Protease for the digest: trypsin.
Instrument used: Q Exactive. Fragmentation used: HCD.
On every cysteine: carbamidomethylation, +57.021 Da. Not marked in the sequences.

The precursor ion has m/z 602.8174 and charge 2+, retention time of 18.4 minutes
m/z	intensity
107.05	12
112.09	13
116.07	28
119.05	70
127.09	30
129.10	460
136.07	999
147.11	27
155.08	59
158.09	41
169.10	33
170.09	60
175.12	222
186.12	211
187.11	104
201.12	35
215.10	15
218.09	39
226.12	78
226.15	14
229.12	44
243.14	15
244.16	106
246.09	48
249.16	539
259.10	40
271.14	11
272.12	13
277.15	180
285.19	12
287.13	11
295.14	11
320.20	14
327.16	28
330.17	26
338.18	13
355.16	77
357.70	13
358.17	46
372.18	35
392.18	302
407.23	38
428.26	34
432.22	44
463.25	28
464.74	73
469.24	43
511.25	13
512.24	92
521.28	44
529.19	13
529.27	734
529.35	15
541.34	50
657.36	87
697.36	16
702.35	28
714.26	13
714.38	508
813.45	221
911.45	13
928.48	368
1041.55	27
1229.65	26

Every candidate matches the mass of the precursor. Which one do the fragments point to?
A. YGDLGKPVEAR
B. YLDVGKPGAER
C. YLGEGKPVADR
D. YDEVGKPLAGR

B.

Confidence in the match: 99%
Identified fragments: 175.12 y1, 432.22 y4, 529.27 y5, 657.36 y6, 714.38 y7, 357.70 y7^2+, 813.45 y8, 407.23 y8^2+, 928.48 y9, 464.74 y9^2+, 1041.55 y10, 521.28 y10^2+, 277.15 b2, 392.18 b3, 158.09 y1-NH3, 287.13 y2-NH3, 358.17 y3-NH3, 511.25 y5-H2O, 512.24 y5-NH3, 697.36 y7-NH3, 911.45 y9-NH3, 330.17 b6-NH3^2+, 249.16 a2, 127.09 internal PG-CO, 155.08 internal PG, 186.12 internal GK, 187.11 internal DV-CO, 201.12 internal LD-CO, 215.10 internal DV, 226.12 internal PGA, 226.15 internal KP, 229.12 internal LD, 272.12 internal DVG, 285.19 internal VGK, 355.16 internal PGAE, 112.09 imm(R-NH3), 136.07 imm(Y)